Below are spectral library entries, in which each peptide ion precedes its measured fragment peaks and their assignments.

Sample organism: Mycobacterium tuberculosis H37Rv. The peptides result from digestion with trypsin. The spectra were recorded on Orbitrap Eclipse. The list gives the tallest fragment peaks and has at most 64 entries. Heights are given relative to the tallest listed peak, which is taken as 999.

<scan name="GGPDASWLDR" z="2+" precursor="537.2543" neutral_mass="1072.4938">
<peaks>
<ion MZ="110.071" h="121"/>
<ion MZ="120.081" h="148"/>
<ion MZ="129.102" h="597"/>
<ion MZ="130.086" h="167"/>
<ion MZ="141.066" h="264"/>
<ion MZ="147.113" h="204"/>
<ion MZ="159.076" h="190"/>
<ion MZ="175.119" h="327" label="y1"/>
<ion MZ="180.101" h="117"/>
<ion MZ="181.655" h="178"/>
<ion MZ="183.113" h="121"/>
<ion MZ="185.092" h="149"/>
<ion MZ="187.071" h="245"/>
<ion MZ="187.144" h="154"/>
<ion MZ="201.123" h="146"/>
<ion MZ="210.025" h="137"/>
<ion MZ="212.103" h="120" label="b3"/>
<ion MZ="213.087" h="545"/>
<ion MZ="215.139" h="116"/>
<ion MZ="224.013" h="124"/>
<ion MZ="236.005" h="128"/>
<ion MZ="262.140" h="272"/>
<ion MZ="281.052" h="149"/>
<ion MZ="282.052" h="179"/>
<ion MZ="284.124" h="136" label="int PDA"/>
<ion MZ="290.146" h="112" label="y2"/>
<ion MZ="327.131" h="159" label="b4"/>
<ion MZ="334.915" h="156"/>
<ion MZ="344.146" h="155"/>
<ion MZ="375.224" h="274"/>
<ion MZ="376.156" h="115"/>
<ion MZ="403.231" h="173" label="y3"/>
<ion MZ="416.038" h="131"/>
<ion MZ="432.257" h="113"/>
<ion MZ="442.242" h="173"/>
<ion MZ="444.209" h="159"/>
<ion MZ="470.273" h="311"/>
<ion MZ="480.234" h="594" label="y8(2+)"/>
<ion MZ="531.316" h="508"/>
<ion MZ="553.275" h="118"/>
<ion MZ="571.285" h="193"/>
<ion MZ="583.359" h="447"/>
<ion MZ="585.336" h="232"/>
<ion MZ="589.311" h="419" label="y4"/>
<ion MZ="602.350" h="999"/>
<ion MZ="617.328" h="127"/>
<ion MZ="635.295" h="202"/>
<ion MZ="676.343" h="894" label="y5"/>
<ion MZ="698.425" h="115"/>
<ion MZ="715.432" h="187"/>
<ion MZ="747.380" h="789" label="y6"/>
<ion MZ="772.458" h="370"/>
<ion MZ="788.408" h="242"/>
<ion MZ="799.392" h="165"/>
<ion MZ="813.448" h="215"/>
<ion MZ="845.432" h="112"/>
<ion MZ="852.367" h="211"/>
<ion MZ="862.407" h="647" label="y7"/>
<ion MZ="887.482" h="522"/>
<ion MZ="914.423" h="246"/>
<ion MZ="926.493" h="197"/>
<ion MZ="952.443" h="149"/>
<ion MZ="960.470" h="156"/>
<ion MZ="1002.508" h="140"/>
</peaks>
</scan>
How sure: 99%

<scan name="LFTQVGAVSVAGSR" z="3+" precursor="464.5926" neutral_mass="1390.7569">
<peaks>
<ion MZ="110.071" h="46"/>
<ion MZ="119.049" h="60"/>
<ion MZ="120.080" h="214" label="imm(F)"/>
<ion MZ="129.102" h="62"/>
<ion MZ="133.065" h="61"/>
<ion MZ="136.065" h="49"/>
<ion MZ="136.075" h="723"/>
<ion MZ="143.117" h="47"/>
<ion MZ="158.092" h="80" label="y1-NH3"/>
<ion MZ="159.113" h="118"/>
<ion MZ="173.129" h="61"/>
<ion MZ="175.118" h="226" label="y1"/>
<ion MZ="181.655" h="63"/>
<ion MZ="185.164" h="183"/>
<ion MZ="187.107" h="55"/>
<ion MZ="187.144" h="40"/>
<ion MZ="197.128" h="125"/>
<ion MZ="213.159" h="75"/>
<ion MZ="215.138" h="186"/>
<ion MZ="226.155" h="61"/>
<ion MZ="228.135" h="56" label="int VGA"/>
<ion MZ="230.113" h="42"/>
<ion MZ="233.165" h="59" label="a2"/>
<ion MZ="242.148" h="54"/>
<ion MZ="244.165" h="288"/>
<ion MZ="246.155" h="47"/>
<ion MZ="249.159" h="522"/>
<ion MZ="261.160" h="86" label="b2"/>
<ion MZ="263.106" h="40"/>
<ion MZ="277.155" h="77"/>
<ion MZ="288.203" h="46"/>
<ion MZ="293.114" h="49"/>
<ion MZ="302.145" h="48" label="y3-NH3"/>
<ion MZ="319.172" h="214" label="y3"/>
<ion MZ="343.015" h="130"/>
<ion MZ="359.240" h="135"/>
<ion MZ="361.027" h="163"/>
<ion MZ="365.183" h="68"/>
<ion MZ="390.210" h="464" label="y4"/>
<ion MZ="414.270" h="111"/>
<ion MZ="431.087" h="132"/>
<ion MZ="485.282" h="50"/>
<ion MZ="488.283" h="174"/>
<ion MZ="489.280" h="193" label="y5"/>
<ion MZ="490.269" h="67" label="b4"/>
<ion MZ="527.356" h="92"/>
<ion MZ="576.310" h="356" label="y6"/>
<ion MZ="614.391" h="116"/>
<ion MZ="615.386" h="55"/>
<ion MZ="644.373" h="91"/>
<ion MZ="651.346" h="999"/>
<ion MZ="653.362" h="58"/>
<ion MZ="675.375" h="51" label="y7"/>
<ion MZ="682.360" h="53"/>
<ion MZ="685.422" h="170"/>
<ion MZ="699.386" h="66" label="b7-H2O"/>
<ion MZ="715.409" h="456"/>
<ion MZ="717.396" h="69" label="b7"/>
<ion MZ="764.430" h="202"/>
<ion MZ="803.430" h="50" label="y9"/>
<ion MZ="804.423" h="47"/>
<ion MZ="828.497" h="68"/>
<ion MZ="829.513" h="42"/>
<ion MZ="830.465" h="66"/>
</peaks>
</scan>
How sure: 99%